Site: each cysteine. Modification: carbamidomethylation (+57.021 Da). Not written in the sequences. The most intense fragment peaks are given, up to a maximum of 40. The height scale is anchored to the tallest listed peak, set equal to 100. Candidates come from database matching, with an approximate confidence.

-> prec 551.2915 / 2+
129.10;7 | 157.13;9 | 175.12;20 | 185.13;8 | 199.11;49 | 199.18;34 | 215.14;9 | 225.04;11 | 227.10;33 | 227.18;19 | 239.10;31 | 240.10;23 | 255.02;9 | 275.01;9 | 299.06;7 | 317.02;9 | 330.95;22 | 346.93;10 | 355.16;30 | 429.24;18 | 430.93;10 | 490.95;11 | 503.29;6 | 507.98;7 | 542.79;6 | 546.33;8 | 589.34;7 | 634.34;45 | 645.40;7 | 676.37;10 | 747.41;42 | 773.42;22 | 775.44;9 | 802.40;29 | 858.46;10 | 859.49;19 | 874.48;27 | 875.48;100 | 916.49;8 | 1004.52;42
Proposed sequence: PEQLMNTLR [high, 99%]
Modified residues: none | Calculated mass: 1100.5648 Da | Precursor error: +3.3 ppm | Matched intensity: 51% | Protein match: DNA-directed RNA polymerase II subunit RPB2 (POLR2B, P30876) | Species: Homo sapiens | Precursor neutral mass: 1100.568 Da | Stretches of unproven order: N6-L8
Matched peaks: 875.48 = y7; 199.11 = a2; 634.34 = y5; 747.41 = y6; 1004.52 = y8; 227.10 = b2; 355.16 = b3; 175.12 = y1; 429.24 = y7-H2O^2+; 858.46 = y7-NH3; 215.14 = internal-TL; 503.29 = y4

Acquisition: The sample material stems from Homo sapiens. The peptide ions were fragmented by HCD.